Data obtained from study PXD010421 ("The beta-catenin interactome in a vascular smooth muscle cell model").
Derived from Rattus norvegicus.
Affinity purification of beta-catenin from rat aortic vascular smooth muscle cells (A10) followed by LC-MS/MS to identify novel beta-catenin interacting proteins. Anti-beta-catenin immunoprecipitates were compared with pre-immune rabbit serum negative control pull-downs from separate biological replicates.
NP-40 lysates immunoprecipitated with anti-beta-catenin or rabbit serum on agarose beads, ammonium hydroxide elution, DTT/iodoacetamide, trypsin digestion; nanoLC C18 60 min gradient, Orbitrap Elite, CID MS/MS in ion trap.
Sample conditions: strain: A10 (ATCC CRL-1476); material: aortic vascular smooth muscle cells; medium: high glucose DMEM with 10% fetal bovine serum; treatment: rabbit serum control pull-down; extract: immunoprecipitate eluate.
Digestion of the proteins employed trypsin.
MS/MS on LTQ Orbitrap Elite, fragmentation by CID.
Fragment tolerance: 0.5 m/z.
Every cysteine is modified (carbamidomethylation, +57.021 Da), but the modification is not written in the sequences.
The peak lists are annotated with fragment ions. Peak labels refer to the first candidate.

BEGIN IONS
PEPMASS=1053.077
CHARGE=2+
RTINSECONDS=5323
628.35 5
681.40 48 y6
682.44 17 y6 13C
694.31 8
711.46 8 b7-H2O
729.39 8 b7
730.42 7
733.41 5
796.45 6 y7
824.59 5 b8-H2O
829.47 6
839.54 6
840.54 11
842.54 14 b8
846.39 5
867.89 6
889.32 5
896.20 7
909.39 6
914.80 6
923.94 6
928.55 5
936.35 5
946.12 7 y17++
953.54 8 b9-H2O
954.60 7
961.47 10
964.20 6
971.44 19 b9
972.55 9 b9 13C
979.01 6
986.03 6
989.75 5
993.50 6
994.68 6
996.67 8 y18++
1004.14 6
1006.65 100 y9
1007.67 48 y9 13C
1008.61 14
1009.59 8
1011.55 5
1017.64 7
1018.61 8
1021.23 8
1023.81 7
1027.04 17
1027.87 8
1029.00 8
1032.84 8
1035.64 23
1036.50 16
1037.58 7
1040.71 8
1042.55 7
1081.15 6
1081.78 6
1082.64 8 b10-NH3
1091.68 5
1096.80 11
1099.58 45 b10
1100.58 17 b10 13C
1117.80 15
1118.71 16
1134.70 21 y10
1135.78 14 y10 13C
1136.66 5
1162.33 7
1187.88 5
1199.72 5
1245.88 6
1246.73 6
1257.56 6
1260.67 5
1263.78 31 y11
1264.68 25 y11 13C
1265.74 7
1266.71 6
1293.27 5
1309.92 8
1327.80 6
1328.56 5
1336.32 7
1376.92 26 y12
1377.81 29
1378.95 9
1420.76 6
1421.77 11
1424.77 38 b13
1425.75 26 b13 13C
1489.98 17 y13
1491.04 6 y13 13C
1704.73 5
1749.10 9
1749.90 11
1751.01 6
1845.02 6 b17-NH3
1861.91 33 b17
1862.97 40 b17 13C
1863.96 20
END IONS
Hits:
- ITSEGQILEQPLDPNLIPK (0.99)
PTMs: none | Theoretical neutral mass: 2104.1416 Da | Explained intensity: 53% | Bond coverage: 10 of 18 | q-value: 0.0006 | Organism: Rattus norvegicus | Precursor neutral mass: 2104.139 Da